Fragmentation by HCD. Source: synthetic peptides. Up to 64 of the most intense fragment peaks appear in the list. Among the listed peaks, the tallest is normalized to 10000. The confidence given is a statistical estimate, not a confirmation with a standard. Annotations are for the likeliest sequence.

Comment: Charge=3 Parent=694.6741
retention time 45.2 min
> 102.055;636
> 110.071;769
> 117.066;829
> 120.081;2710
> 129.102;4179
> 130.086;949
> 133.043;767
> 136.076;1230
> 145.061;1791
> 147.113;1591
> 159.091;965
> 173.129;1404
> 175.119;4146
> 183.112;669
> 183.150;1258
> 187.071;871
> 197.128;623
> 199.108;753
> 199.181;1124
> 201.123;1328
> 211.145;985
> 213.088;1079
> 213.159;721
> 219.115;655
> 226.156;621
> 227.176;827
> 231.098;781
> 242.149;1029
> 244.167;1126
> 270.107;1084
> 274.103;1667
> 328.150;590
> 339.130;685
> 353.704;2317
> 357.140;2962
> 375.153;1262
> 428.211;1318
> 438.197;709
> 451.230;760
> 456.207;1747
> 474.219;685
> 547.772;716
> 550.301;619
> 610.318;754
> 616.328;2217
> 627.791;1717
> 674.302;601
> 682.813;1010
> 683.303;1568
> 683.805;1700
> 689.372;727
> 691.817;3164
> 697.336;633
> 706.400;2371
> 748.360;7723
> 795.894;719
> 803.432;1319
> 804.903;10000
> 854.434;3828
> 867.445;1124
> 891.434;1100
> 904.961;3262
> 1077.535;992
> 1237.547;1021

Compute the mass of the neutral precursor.
2081.000 Da [(m/z − 1.00728) × 3].

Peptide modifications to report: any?
Yes, list carbamidomethylation on C9.

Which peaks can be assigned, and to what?
y1 +R at 175.119, y3 +FE at 451.230, y5 +VR at 706.400, y5²⁺ at 353.704, y8²⁺ +WSD at 547.772, y9²⁺ +C(+57.02) at 627.791, y10²⁺ +Q at 691.817, y11²⁺ +L at 748.360, y12²⁺ +I at 804.903, y13²⁺ +V at 854.434, y14²⁺ +T at 904.961, b2 +SG at 145.061, b3 +E at 274.103, b4 +T at 375.153, b5 +V at 474.219, y5-NH3 at 689.372, y7-NH3 at 891.434, y9-NH3 at 1237.547, y10-H2O²⁺ at 682.813, y10-NH3²⁺ at 683.303, y12-H2O²⁺ at 795.894, b4-H2O at 357.140, b5-H2O at 456.207, a2 at 117.066, TV-CO internal at 173.129, TV-H2O internal at 183.112, GE internal at 187.071, IL-CO internal at 199.181, TV internal at 201.123, ET-H2O internal at 213.088, VI internal at 213.159, IL internal at 227.176, ET internal at 231.098, LQ internal at 242.149, immonium E at 102.055, immonium F at 120.081, immonium C(cam) at 133.043, immonium W at 159.091, y10-NH3²⁺ M+1 at 683.805

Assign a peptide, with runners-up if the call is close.
SGETVILQC(+57.02)WSDVRFER (99%)

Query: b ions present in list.
b2, b3, b4 and b5.

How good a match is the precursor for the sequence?
With a calculated m/z of 694.6740, the error comes to +0.2 ppm.

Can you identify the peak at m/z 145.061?
The signal at m/z 145.061 is annotated b2: the first 2 residues (SG), charge 1+.

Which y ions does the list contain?
y1, y3, y5, y8, y9, y10, y11, y12, y13 and y14.